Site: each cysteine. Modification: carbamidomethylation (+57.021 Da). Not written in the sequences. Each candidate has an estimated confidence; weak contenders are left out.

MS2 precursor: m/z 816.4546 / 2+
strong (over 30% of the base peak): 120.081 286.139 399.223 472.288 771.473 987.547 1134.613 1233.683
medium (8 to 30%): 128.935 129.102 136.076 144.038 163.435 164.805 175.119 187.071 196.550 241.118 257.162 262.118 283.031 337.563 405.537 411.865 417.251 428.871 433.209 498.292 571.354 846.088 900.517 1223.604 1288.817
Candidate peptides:
1. DAVLVFSESLVPTVR (confidence 99%)
Chemical formula: C74H122N18O23
Monoisotopic mass: 1630.8930 Da
Error: +1.0 ppm
Intensity explained: 69%
Precursor neutral mass: 1630.895 Da
Order not fixed by the main ion series: D1-A2, S9-L10, P12-V14
Fragment ions:
- y1, 175.119
- y4, 472.288
- y5, 571.354
- y7, 771.473
- y8, 900.517
- y9, 987.547
- y10, 1134.613
- y11, 1233.683
- b2, 187.071
- b3, 286.139
- b4, 399.223
- b5, 498.292
- y2-NH3, 257.162
- imm. F, 120.081

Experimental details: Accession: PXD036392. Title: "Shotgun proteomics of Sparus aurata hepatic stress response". Taxon: Sparus aurata. Recorded for this sample: material: liver; trial: net handling; time: 45 days. Cleaved with trypsin. Acquisition instrument: Q Exactive.